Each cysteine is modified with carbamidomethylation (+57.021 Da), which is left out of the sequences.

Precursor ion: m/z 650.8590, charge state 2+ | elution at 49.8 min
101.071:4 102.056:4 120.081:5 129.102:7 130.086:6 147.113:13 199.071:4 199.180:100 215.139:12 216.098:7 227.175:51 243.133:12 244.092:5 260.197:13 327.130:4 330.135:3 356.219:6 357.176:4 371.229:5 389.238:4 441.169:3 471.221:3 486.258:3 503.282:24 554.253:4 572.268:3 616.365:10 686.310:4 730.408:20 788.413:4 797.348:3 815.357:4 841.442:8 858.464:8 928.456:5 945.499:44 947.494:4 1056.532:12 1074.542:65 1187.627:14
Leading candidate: ILESQNINELK [99%]
Elemental formula: C56H97N15O20
Theoretical neutral mass: 1299.7034 Da
Precursor error: +0.0 ppm
Share of listed intensity explained: 90%
From protein: Peroxisomal membrane protein PEX14 (PEX14, O75381)
Residues: 203-213
Precursor neutral mass: 1299.703 Da
Residues whose order the peaks leave open: none
Peak assignments: imm Q (101.071), imm E (102.056), y1-H2O (129.102), y1-NH3 (130.086), y1 (147.113), a2 (199.180), int. LE-CO (215.139), int. SQ (216.098), b2 (227.175), int. LE (243.133), int. NE (244.092), y2 (260.197), b3 (356.219), int. INE (357.176), y3-H2O (371.229), y3 (389.238), int. NINE (471.221), y4-NH3 (486.258), y4 (503.282), y5 (616.365), y6 (730.408), y7-NH3 (841.442), y7 (858.464), y8 (945.499), y9-H2O (1056.532), y9 (1074.542), y10 (1187.627)

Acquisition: Source species: Homo sapiens. Conditions of this sample: method: Q Exactive, LC-MS/MS. The spectra were recorded with HCD fragmentation.